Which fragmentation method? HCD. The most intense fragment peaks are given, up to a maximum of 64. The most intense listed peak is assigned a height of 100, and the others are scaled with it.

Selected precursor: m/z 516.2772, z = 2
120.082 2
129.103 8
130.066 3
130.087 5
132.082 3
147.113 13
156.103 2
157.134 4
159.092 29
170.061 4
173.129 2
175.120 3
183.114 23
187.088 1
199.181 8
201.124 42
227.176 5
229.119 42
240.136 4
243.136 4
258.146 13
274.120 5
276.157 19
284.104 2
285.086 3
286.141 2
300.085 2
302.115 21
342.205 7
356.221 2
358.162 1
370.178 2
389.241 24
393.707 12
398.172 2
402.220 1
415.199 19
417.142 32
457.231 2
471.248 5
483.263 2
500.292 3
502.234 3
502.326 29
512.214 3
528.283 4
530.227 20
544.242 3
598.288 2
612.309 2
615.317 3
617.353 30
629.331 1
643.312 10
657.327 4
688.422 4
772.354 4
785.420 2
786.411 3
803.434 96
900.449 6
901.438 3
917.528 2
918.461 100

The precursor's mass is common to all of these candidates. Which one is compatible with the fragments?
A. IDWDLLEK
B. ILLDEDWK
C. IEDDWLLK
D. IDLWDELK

A, sequence IDWDLLEK. Count the b and y ions that match: 12 for A, 3 for B, 5 for C and 10 for D.

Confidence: secure
Peak labels: 147.11 = y1, 276.16 = y2, 389.24 = y3, 502.33 = y4, 617.35 = y5, 803.43 = y6, 402.22 = y6^2, 918.46 = y7, 229.12 = b2, 415.20 = b3, 530.23 = b4, 643.31 = b5, 129.10 = y1-H2O, 130.09 = y1-NH3, 258.15 = y2-H2O, 785.42 = y6-H2O, 786.41 = y6-NH3, 393.71 = y6-NH3^2, 900.45 = y7-H2O, 901.44 = y7-NH3, 512.21 = b4-H2O, 201.12 = a2, 502.23 = a4, 615.32 = a5, 199.18 = internal LL-CO, 227.18 = internal LL, 243.14 = internal LE, 274.12 = internal DW-CO, 302.12 = internal DW, 342.21 = internal DLL, 356.22 = internal LLE, 417.14 = internal DWD, 471.25 = internal DLLE, 528.28 = internal WDLL, 159.09 = imm(W)